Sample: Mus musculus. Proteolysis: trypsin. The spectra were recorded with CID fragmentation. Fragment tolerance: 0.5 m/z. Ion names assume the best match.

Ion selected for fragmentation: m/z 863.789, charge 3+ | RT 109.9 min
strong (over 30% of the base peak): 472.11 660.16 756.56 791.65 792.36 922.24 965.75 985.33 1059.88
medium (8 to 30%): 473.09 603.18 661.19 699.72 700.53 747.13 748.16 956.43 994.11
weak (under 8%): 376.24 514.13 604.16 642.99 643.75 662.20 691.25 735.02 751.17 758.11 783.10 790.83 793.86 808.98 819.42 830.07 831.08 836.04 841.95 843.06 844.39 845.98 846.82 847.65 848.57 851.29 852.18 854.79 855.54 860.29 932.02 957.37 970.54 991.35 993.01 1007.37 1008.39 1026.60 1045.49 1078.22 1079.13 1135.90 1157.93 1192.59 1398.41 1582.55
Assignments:
mz,ion
472.11,y4
603.18,y5
660.16,y6
860.29,y8
1007.37,y9
514.13,b3
1398.41,b11
699.72,b11++
756.56,b12++
1582.55,b13
792.36,b13++
922.24,b15++
965.75,b16++
994.11,b17++
1059.88,b18++
956.43,b16-H2O++
985.33,b17-H2O++
747.13,y7 or b12-H2O++
473.09,y4 isotope
604.16,y5 isotope
661.19,y6 isotope
1008.39,y9 isotope
Proposed peptide: (tmt)-NAVLDEANNDILAFLSGMPVTR (very likely)
Monoisotopic mass: 2588.3471 Da | Matched intensity: 77% | Bond coverage: 9 of 21 | Taxon: Mus musculus | Measured neutral mass: 2588.345 Da | Stretches of unproven order: N1-V3, L4-I11, P19-R22